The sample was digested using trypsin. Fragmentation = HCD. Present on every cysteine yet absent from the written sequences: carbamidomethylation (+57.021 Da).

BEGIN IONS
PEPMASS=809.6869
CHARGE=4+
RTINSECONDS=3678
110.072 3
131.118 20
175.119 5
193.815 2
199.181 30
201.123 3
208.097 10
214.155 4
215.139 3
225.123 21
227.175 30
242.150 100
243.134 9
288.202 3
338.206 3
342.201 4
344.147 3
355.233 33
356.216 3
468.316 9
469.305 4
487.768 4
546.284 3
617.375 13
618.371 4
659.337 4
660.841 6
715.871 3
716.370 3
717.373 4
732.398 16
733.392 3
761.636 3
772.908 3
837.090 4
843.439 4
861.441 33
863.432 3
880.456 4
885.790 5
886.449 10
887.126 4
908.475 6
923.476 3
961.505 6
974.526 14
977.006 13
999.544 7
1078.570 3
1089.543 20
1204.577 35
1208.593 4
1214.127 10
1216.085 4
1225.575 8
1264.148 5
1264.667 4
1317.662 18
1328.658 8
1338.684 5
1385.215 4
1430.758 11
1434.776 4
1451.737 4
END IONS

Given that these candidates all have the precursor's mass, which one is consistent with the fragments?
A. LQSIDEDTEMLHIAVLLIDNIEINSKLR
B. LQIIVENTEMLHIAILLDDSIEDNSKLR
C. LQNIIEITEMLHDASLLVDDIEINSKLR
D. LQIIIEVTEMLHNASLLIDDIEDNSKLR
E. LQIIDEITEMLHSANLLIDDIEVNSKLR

LQIIIEVTEMLHNASLLIDDIEDNSKLR (D). Per candidate, the matched b and y ions number 5 for A, 11 for B, 4 for C, 21 for D and 7 for E.

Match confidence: 99%
Labelled peaks: 175.119 -> y1; 288.202 -> y2; 617.375 -> y5; 732.398 -> y6; 861.441 -> y7; 974.526 -> y8; 487.768 -> y8(2+); 1089.543 -> y9; 1204.577 -> y10; 1317.662 -> y11; 659.337 -> y11(2+); 1430.758 -> y12; 715.871 -> y12(2+); 908.475 -> y16(2+); 977.006 -> y17(2+); 1214.127 -> y21(2+); 885.790 -> y23(3+); 923.476 -> y24(3+); 242.150 -> b2; 355.233 -> b3; 468.316 -> b4; 843.439 -> y7-18; 225.123 -> b2-17; 338.206 -> b3-17; 214.155 -> a2; 199.181 -> internal II-28; 201.123 -> internal VT; 215.139 -> internal IE-28; 227.175 -> internal II; 243.134 -> internal IE; 342.201 -> internal IEV; 344.147 -> internal IDD; 356.216 -> internal IIE; 469.305 -> internal IIIE; 110.072 -> imm(H); 716.370 -> y12(2+) isotope